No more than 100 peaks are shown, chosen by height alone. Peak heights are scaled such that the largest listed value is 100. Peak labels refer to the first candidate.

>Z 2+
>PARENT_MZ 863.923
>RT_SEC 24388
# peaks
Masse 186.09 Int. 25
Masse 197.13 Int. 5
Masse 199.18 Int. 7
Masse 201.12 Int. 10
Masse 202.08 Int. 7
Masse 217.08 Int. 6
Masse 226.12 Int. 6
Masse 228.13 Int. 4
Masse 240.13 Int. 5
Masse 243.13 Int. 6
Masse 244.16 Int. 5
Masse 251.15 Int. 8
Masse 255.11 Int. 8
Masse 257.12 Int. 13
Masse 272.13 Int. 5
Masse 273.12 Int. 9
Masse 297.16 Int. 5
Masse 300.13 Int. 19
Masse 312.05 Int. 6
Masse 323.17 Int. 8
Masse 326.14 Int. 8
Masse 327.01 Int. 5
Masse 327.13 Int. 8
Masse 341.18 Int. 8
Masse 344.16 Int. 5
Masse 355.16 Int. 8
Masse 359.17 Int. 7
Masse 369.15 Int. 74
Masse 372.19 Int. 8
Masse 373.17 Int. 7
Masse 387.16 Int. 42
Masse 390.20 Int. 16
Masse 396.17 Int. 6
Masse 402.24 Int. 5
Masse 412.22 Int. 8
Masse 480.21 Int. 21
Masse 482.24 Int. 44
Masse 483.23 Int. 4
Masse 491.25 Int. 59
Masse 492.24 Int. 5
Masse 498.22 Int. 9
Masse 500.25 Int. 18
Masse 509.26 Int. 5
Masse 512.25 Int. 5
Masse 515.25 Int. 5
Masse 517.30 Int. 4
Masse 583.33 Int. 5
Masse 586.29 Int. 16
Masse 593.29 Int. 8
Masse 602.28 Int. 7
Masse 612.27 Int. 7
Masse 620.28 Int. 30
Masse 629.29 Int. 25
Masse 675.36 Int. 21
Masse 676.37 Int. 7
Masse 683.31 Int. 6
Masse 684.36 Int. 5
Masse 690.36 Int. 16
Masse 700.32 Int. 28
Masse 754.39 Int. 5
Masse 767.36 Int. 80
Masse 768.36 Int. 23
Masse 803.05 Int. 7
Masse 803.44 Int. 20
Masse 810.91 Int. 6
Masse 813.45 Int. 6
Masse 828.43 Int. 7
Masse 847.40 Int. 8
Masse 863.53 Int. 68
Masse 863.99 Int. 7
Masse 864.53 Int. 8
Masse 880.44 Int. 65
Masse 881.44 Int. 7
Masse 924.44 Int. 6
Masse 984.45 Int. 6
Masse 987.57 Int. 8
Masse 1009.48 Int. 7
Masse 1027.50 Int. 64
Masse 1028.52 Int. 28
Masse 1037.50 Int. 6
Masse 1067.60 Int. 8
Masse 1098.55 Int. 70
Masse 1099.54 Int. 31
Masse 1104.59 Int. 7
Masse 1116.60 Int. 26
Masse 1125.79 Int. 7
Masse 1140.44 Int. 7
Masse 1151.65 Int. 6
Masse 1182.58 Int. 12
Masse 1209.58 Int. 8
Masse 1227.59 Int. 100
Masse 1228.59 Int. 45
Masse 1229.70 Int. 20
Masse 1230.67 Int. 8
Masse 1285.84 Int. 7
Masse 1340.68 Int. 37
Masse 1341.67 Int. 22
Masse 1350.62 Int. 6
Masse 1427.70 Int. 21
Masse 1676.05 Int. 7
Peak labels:
  390.20 y(3) +QDK
  491.25 y(4) +T
  620.28 y(5) +E
  767.36 y(6) +F
  880.44 y(7) +I
  1027.50 y(8) +F
  1098.55 y(9) +A
  1227.59 y(10) +E
  1340.68 y(11) +L
  1427.70 y(12) +S
  186.09 b(2) +[Carbamyl]-AA
  300.13 b(3) +N
  387.16 b(4) +S
  500.25 b(5) +L
  629.29 b(6) +E
  700.32 b(7) +A
  847.40 b(8) +F
  372.19 y(3)-H2O
  373.17 y(3)-NH3
  602.28 y(5)-H2O
  1209.58 y(10)-H2O
  369.15 b(4)-H2O
  482.24 b(5)-H2O
  612.27 b(6)-NH3
  683.31 b(7)-NH3
  359.17 a(4)
  201.12 internal SL
  202.08 internal NS
  243.13 internal LE
  255.11 internal ANS-H2O
  273.12 internal ANS
  768.36 y(6) 13C
  881.44 y(7) 13C
  1099.54 y(9) 13C
  1228.59 y(10) 13C
Likeliest peptide: [Carbamyl]-AANSLEAFIFETQDK
Confidence in the match: secure
Monoisotopic mass: 1725.8210 Da
Explained intensity: 62%
Source protein: Hypoxia up-regulated protein 1 (HYOU1, Q9Y4L1)
Location: 739-753
Taxon: Homo sapiens
Precursor neutral mass: 1725.831 Da
Order taken from the database: A1-A2, Q13-K15

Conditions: Sample origin: Homo sapiens. The digestion used trypsin. The experiment used HCD for fragmentation.